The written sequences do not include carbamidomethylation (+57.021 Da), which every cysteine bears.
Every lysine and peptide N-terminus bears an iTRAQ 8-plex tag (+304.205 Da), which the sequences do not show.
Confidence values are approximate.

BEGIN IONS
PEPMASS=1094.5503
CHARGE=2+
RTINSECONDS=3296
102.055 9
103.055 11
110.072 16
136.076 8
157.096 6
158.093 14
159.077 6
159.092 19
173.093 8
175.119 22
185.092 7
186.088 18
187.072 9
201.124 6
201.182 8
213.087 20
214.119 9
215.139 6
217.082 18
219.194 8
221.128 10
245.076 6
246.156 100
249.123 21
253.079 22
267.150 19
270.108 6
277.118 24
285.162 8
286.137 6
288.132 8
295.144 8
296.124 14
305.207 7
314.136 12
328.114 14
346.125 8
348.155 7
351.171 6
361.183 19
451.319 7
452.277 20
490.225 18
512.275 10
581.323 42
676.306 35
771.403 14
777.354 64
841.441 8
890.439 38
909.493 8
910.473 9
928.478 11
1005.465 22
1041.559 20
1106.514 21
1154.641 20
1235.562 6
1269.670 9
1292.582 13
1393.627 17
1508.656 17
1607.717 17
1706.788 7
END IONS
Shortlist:
- FEPYSLIDTDETAVNAV (fairly high)
PTMs: only the fixed ones
Chemical formula: C91[13C]7H150N21[15N]O34
Calculated monoisotopic mass: 2187.0890 Da
Intensity explained: 16%
Bonds covered: 7 of 16
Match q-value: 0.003
From protein: Vitelline membrane outer layer 1-like protein (C7M84_007385, A0A3R7M696)
Position in protein: 2-18
Species: Penaeus vannamei
Neutral mass: 2187.086 Da
Specificity: one end was not made by the enzyme
Residues the ladder does not order: P3-Y4, T9-V17
Explained peaks: b1 +F = 452.277, b2 +E = 581.323, b4 +PY = 841.441, b5 +S = 928.478, b6 +L = 1041.559, b7 +I = 1154.641, b8 +D = 1269.670, y3-NH3 = 286.137, b5-H2O = 910.473, imm(E) = 102.055, imm(Y) = 136.076

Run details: Species sampled: Penaeus vannamei. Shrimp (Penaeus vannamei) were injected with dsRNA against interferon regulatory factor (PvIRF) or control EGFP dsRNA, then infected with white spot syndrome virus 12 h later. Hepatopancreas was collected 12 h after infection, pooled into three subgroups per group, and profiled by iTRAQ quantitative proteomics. Sample details: material: hepatopancreas; treatment: white spot syndrome virus infection; time: 12 h post infection. The proteins had been digested by trypsin. The mass spectrometer was Q Exactive HF.